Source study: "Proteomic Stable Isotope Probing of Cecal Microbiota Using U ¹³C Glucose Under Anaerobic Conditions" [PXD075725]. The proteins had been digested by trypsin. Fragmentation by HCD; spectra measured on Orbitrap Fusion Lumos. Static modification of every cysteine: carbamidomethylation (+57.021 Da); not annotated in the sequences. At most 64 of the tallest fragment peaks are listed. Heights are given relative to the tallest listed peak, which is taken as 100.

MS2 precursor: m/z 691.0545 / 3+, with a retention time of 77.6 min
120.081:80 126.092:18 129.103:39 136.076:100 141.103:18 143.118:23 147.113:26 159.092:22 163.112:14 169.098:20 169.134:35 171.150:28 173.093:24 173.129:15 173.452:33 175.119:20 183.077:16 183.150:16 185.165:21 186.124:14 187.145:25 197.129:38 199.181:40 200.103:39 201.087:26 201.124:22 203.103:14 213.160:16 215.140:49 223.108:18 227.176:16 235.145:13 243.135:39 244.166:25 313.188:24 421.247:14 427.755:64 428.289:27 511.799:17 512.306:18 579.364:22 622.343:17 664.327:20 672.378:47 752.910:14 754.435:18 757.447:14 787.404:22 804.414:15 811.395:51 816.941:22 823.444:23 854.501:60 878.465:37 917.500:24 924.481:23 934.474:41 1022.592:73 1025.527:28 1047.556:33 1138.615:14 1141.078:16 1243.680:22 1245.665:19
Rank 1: AQLLSTLTPVIFDPTVMPK (99%)
Modified residues: none | Share of listed intensity explained: 25% | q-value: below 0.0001 | Precursor neutral mass: 2070.142 Da | Residues whose order the peaks leave open: A1-Q2, S5-T8, P9-V10, P14-M17
Explained peaks: y1 147.113, y2 244.166, y6 672.378, y7 787.404, y8 934.474, y9 1047.556, y11 1243.680, y11(2+) 622.343, y15(2+) 823.444, b2 200.103, b3 313.188, y1-18 129.103, b2-17 183.077, imm F 120.081